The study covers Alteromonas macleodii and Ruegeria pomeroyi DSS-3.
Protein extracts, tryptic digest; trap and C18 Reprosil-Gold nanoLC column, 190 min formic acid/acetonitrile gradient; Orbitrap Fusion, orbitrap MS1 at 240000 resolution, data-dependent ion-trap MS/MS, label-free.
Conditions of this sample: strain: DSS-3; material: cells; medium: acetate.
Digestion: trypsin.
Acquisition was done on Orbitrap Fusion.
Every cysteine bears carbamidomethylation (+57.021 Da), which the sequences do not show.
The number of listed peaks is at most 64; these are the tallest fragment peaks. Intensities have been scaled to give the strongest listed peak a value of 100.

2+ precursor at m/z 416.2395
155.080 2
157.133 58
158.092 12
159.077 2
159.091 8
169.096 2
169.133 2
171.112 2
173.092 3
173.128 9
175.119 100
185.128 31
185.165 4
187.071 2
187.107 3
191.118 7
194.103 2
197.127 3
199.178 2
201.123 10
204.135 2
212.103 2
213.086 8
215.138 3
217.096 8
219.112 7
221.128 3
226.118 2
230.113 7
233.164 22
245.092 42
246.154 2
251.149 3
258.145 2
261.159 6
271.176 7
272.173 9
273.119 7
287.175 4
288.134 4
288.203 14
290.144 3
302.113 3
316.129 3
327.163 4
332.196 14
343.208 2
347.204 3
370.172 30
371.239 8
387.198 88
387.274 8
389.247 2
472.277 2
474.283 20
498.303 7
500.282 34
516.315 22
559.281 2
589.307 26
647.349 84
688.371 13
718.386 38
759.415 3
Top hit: LAFLPDR
Est. probability: 0.99
Modifications: none
Mass error: -0.7 ppm
Matched intensity: 65%
Peak annotations: 175.119 -> y1 | 387.198 -> y3 | 647.349 -> y5 | 157.133 -> a2 | 718.386 -> y6 | 500.282 -> y4 | 185.128 -> b2 | 370.172 -> y3-17 | 233.164 -> int FL-28 | 332.196 -> b3 | 158.092 -> y1-17 | 213.086 -> int PD | 191.118 -> int AF-28 | 219.112 -> int AF | 273.119 -> y2-17 | 261.159 -> int FL | 290.144 -> y2